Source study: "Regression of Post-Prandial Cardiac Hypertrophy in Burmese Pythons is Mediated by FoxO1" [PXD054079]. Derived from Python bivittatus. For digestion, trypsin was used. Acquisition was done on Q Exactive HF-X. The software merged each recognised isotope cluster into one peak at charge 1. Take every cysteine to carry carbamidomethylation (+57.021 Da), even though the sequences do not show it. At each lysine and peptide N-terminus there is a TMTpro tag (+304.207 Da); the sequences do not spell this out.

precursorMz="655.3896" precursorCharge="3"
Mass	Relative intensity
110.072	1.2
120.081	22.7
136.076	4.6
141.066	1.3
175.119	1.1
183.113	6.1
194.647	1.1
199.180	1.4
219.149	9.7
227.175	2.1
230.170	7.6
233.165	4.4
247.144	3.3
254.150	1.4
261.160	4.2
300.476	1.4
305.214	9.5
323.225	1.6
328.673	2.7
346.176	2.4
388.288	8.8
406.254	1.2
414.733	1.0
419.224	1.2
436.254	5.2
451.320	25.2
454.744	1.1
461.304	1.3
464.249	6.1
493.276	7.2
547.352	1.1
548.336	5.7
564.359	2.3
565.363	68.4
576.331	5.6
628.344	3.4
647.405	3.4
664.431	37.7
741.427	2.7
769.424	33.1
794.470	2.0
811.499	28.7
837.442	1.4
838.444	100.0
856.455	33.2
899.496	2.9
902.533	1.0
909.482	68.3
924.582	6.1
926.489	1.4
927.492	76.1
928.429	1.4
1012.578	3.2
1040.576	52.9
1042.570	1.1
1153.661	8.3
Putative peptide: MGYLSALLFVNK
Est. probability: 0.99
Modified residues: only the fixed ones; Precursor error: +0.4 ppm; Explained intensity: 91%; Bond coverage: 10 of 11; From protein: Glutathione S-transferase LANCL1 (LANCL1, A0A9F2KTU8); Protein positions: 156-167; Neutral mass: 1963.147 Da
Labelled peaks: 838.444 (b5-H2O+) | 927.492 (b6+) | 565.363 (y2+) | 909.482 (b6-H2O+) | 1040.576 (b7+) | 664.431 (y3+) | 856.455 (b5+) | 769.424 (b4+) | 811.499 (y4+) | 451.320 (y1+) | 120.081 (imm(F)) | 219.149 (internal-FV-CO) | 305.214 (intact tag) | 1153.661 (b8+) | 493.276 (b2+) | 924.582 (y5+) | 548.336 (y2-NH3+) | 436.254 (b1+) | 136.076 (imm(Y)) | 233.165 (internal-LF-CO) | 261.160 (internal-LF) | 647.405 (y3-NH3+) | 628.344 (a3+) | 247.144 (internal-FV) | 1012.578 (a7+) | 899.496 (a6+) | 741.427 (a4+) | 227.175 (internal-LL) | 794.470 (y4-NH3+) | 199.180 (internal-LL-CO) | 406.254 (y4++) | 547.352 (y2-H2O+)